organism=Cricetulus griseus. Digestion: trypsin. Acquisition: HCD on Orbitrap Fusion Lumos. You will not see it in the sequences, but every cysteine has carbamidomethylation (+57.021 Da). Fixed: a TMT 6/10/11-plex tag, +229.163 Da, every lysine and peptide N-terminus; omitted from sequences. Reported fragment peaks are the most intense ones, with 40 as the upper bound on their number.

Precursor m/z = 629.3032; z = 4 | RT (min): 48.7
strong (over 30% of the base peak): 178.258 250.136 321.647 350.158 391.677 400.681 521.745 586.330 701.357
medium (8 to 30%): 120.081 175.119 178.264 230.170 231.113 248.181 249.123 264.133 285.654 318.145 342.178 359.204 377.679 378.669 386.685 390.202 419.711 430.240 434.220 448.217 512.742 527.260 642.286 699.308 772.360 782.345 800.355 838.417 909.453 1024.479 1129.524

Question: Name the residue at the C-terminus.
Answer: Arginine, symbol R.

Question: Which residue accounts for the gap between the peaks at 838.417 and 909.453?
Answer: Delta = 71.036; match: alanine (A) (residue mass 71.037).

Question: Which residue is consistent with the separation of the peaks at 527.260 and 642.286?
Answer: The spacing of 115.026 matches aspartate (D), whose residue mass is 115.027.

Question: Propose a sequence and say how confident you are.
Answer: CHDGTLEFTSIDAHN[Deamidated]GVAPSR, very strong, 99%

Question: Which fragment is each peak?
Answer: 120.081 = F immonium, 175.119 = y1, 230.170 = intact tag, 231.113 = internal FT-18, 249.123 = internal FT, 264.133 = b2^2+, 321.647 = b3^2+, 342.178 = y3-17, 350.158 = b4^2+, 359.204 = y3, 390.202 = b1, 391.677 = b5-18^2+, 400.681 = b5^2+, 419.711 = y8^2+, 430.240 = y4, 448.217 = b6-18^2+, 512.742 = y10^2+, 521.745 = b7^2+, 527.260 = b2, 586.330 = y6, 642.286 = b3, 699.308 = b4, 701.357 = y7, 772.360 = a5, 782.345 = b5-18, 800.355 = b5, 838.417 = y8, 909.453 = y9, 1024.479 = y10

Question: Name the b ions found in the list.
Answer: b1, b2, b3, b4, b5 and b7.

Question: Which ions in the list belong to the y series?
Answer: y1, y3, y4, y6, y7, y8, y9 and y10.

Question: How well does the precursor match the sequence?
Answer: Theory gives m/z 629.3025; the error is then +1.2 ppm.

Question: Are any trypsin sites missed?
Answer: Missed sites: 0.